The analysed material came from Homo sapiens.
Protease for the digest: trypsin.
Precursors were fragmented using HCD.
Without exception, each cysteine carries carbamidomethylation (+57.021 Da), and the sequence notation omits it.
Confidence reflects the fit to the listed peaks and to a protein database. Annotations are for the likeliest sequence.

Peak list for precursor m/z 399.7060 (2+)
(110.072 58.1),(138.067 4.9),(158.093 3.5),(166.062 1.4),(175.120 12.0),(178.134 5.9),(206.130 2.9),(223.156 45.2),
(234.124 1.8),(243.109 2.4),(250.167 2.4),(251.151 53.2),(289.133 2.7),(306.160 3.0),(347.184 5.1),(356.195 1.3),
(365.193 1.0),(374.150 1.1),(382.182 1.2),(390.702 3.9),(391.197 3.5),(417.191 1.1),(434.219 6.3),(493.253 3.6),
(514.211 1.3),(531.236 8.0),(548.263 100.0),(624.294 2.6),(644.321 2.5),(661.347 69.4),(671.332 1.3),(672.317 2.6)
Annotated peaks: y4 548.26; y5 661.35; immonium H 110.07; b2 251.15; a2 223.16; y1 175.12; y4-NH3 531.24; y3 434.22; b3-H2O 347.18; precursor-H2O++ 390.70; b4 493.25; y1-NH3 158.09; precursor-NH3++ 391.20; y2 306.16; y2-NH3 289.13; b5 624.29; y5-NH3 644.32; int. NQ 243.11; int. LNQ 356.20; int. NQM 374.15; y3-NH3 417.19; b3 365.19
Likeliest peptide: HLNQMR (prob. 99%)
Modified residues: none
Monoisotopic mass: 797.3966 Da
Mass error: +1.0 ppm
Share of listed intensity explained: 94%
Backbone bonds with an ion: 5 of 5
From protein: Tectonin beta-propeller repeat-containing protein 2 (TECPR2, O15040)
Residues: 63-68
Taxon: Homo sapiens
Stretches of unproven order: none